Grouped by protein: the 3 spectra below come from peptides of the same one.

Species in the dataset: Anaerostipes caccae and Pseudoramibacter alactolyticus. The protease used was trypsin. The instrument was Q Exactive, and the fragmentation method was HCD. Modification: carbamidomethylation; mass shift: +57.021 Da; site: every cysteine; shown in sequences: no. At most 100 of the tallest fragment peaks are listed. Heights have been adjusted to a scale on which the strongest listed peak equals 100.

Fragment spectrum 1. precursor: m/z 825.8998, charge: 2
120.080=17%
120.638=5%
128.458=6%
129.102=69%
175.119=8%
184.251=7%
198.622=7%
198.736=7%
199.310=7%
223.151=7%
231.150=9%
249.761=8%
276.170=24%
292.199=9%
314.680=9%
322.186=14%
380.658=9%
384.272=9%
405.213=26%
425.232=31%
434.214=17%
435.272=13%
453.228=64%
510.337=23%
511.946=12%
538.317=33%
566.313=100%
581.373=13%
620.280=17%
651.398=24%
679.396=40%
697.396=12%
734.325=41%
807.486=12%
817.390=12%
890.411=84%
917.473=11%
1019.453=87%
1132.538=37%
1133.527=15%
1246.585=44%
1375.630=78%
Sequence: FKENLEGVNGECVR
ID confidence: 99%
Annotated peaks: {"120.080": "imm F", "175.119": "y1", "276.170": "b2", "405.213": "b3", "434.214": "y3", "620.280": "y5", "734.325": "y6", "817.390": "precursor-NH3²⁺", "890.411": "y8", "917.473": "b8", "1019.453": "y9", "1132.538": "y10", "1246.585": "y11", "1375.630": "y12"}

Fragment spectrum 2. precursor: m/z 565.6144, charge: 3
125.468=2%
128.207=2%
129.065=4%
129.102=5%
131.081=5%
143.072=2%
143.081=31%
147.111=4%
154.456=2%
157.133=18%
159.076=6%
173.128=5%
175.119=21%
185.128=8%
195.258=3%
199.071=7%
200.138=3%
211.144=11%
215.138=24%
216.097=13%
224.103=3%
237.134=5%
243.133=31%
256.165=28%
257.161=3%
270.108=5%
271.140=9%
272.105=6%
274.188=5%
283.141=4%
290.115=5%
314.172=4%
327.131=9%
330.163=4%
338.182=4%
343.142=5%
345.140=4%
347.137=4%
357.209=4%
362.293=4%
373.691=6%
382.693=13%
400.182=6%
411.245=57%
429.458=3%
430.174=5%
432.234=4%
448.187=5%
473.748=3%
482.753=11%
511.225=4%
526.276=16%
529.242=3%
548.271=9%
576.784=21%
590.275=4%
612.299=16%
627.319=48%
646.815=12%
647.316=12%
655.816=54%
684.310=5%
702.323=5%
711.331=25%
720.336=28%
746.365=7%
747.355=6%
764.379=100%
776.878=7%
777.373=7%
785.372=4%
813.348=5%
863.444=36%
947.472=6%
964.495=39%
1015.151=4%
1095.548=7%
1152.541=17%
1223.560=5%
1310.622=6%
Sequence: AALESAGMTVHTDHVR
ID confidence: 99%
Annotated peaks: {"129.065": "int. AG", "131.081": "int. SA-CO", "143.081": "b2", "157.133": "int. AL-CO", "159.076": "int. SA", "175.119": "y1", "185.128": "int. AL", "215.138": "int. LE-CO", "216.097": "int. SAG", "237.134": "int. VH", "243.133": "int. LE", "256.165": "b3", "257.161": "y2-NH3", "272.105": "int. GMT-H2O", "274.188": "y2", "290.115": "int. GMT", "314.172": "int. ALE", "338.182": "int. TVH", "345.140": "int. ESAG", "347.137": "int. SAGM", "373.691": "y6-H2O²⁺", "382.693": "y6²⁺", "411.245": "y3", "432.234": "y7²⁺", "473.748": "y8-H2O²⁺", "482.753": "y8²⁺", "526.276": "y4", "548.271": "y9²⁺", "576.784": "y10²⁺", "612.299": "y11²⁺", "627.319": "y5", "646.815": "y12-H2O²⁺", "647.316": "y12-H2O²⁺ M+1", "655.816": "y12²⁺", "702.323": "b14-H2O²⁺", "711.331": "b14²⁺", "720.336": "y13²⁺", "746.365": "y6-H2O", "747.355": "y6-NH3", "764.379": "y6", "776.878": "y14²⁺", "777.373": "y14²⁺ M+1", "863.444": "y7", "947.472": "y8-NH3", "964.495": "y8", "1095.548": "y9", "1152.541": "y10", "1310.622": "y12"}

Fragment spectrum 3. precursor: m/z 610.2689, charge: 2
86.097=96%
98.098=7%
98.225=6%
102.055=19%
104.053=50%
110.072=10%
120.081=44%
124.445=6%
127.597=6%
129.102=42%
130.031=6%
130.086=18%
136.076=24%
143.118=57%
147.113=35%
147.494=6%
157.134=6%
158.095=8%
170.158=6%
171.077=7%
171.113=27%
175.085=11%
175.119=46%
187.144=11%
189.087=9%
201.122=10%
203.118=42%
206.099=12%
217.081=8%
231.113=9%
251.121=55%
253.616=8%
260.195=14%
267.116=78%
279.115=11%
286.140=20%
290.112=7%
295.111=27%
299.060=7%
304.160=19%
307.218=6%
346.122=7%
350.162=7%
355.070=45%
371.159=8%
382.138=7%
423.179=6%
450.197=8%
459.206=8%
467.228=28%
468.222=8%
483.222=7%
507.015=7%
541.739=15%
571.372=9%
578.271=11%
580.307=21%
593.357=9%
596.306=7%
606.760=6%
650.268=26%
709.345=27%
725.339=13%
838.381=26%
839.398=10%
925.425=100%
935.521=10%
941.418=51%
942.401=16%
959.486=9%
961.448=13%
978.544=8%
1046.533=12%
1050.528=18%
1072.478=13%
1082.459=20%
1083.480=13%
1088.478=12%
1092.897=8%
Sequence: M[Oxidation]FSEELYER
ID confidence: 99%
Annotated peaks: {"86.097": "imm L/I", "102.055": "imm E", "104.053": "imm M", "120.081": "imm F", "136.076": "imm Y", "158.095": "y1-NH3", "175.119": "y1", "189.087": "int. SE-CO", "217.081": "int. SE", "231.113": "b2-CH4SO", "267.116": "a2", "295.111": "b2", "304.160": "y2", "346.122": "int. SEE", "382.138": "b3", "450.197": "y3-NH3", "459.206": "int. SEEL", "467.228": "y3", "578.271": "precursor-CH4SO²⁺", "580.307": "y4", "709.345": "y5", "838.381": "y6", "925.425": "y7", "1072.478": "y8"}

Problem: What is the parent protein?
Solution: LUD domain-containing protein (HMP0721_2472, E6MKD6, Pseudoramibacter alactolyticus).

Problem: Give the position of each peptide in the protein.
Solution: MFSEELYER (1-9), FKENLEGVNGECVR (10-23), AALESAGMTVHTDHVR (60-75).

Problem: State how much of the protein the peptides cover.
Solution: The sequence coverage is 39 of 181 residues, equal to 22%.